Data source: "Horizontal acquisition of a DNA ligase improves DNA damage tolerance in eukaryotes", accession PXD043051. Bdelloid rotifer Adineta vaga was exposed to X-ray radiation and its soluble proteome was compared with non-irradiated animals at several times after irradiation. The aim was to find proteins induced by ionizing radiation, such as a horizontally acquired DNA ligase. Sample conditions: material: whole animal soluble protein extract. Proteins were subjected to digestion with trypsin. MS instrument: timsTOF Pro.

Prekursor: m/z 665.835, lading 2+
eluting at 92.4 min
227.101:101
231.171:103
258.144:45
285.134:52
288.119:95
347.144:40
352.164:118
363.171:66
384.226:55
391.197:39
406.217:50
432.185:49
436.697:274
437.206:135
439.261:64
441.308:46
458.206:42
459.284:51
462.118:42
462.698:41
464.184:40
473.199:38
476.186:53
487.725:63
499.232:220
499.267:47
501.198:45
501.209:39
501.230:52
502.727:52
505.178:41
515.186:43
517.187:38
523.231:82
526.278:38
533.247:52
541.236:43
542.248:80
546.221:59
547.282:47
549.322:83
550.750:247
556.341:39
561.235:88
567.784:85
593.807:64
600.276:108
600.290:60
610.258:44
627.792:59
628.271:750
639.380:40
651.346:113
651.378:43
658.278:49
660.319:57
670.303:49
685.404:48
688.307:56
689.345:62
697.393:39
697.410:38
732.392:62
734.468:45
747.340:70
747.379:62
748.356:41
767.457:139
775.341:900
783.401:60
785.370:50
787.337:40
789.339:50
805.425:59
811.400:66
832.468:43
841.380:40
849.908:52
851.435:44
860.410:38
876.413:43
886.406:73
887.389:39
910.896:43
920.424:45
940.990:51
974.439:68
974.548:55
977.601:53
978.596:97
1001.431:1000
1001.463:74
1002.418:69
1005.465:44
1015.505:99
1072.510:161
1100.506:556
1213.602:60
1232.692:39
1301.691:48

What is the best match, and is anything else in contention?
DVHFEFPEVLV (confidence 99%)

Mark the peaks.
{"231.171": "y2+", "459.284": "y4+", "556.341": "y5+", "352.164": "b3+", "499.232": "b4+", "628.271": "b5+", "775.341": "b6+", "436.697": "b7++", "1001.431": "b8+", "501.230": "b8++", "1100.506": "b9+", "550.750": "b9++", "1213.602": "b10+", "685.404": "y6-H2O+", "610.258": "b5-H2O+", "600.276": "a5+", "1072.510": "a9+", "227.101": "int(PE)", "285.134": "int(HF)"}

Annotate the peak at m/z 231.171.
The peak at m/z 231.171 comes from y2+, that is, the last 2 residues (LV), charge 1+.

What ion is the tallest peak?
m/z 1001.431 represents b8+, namely the first 8 residues (DVHFEFPE), charge 1+.

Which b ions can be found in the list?
b3, b4, b5, b6, b7, b8, b9 and b10.

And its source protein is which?
40S ribosomal protein S7 (EDS130_LOCUS14143, A0A814FSQ2, Adineta ricciae), residues 229 to 239; the same sequence is also encoded elsewhere (other genes: 5).